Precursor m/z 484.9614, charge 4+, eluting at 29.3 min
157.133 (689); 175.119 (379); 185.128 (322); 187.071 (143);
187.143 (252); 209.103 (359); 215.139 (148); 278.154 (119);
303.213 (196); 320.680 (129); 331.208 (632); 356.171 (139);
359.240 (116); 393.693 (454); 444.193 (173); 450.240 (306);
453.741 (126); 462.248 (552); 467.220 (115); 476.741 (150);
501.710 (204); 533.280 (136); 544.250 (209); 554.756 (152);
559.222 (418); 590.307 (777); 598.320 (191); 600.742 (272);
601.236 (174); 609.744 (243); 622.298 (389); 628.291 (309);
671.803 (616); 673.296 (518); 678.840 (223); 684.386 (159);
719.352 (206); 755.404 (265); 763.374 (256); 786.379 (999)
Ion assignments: y(1) +R at 175.119 | y(3) +GV at 331.208 | y(4) +M at 462.248 | y(5) +A at 533.280 | y(6) +G at 590.307 | y(7) +E at 719.352 | b(8)^2 at 444.193 | b(9)^2 +D at 501.710 | b(10)^2 +D at 559.222 | b(11)^2 +T at 609.744 | b(11)-H2O^2 at 600.742 | b(11)-NH3^2 at 601.236
Best match: KREDAGDDDDTEGAMGVR
Probability: 99%
Alternatives: none found
Mods: none
Cleavages seen: 9 of 17
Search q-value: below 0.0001
Observed mass: 1935.816 Da

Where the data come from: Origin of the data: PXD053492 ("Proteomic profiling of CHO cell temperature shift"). In terms of species, the sample is from Cricetulus griseus. The study asks how lowering culture temperature changes the proteome of a monoclonal antibody-producing CHO-K1 cell line. Shake-flask cultures were grown at 37 °C, and after 48 h some flasks were shifted to 31 °C while the others stayed at 37 °C. Cells were sampled for label-free LC-MS/MS proteomics. The sample: strain: CHO-K1 (monoclonal antibody producing); material: cells; medium: SFM-II; treatment: 37 °C (no shift). Digest: trypsin. Instrument and fragmentation method: Orbitrap Eclipse, HCD.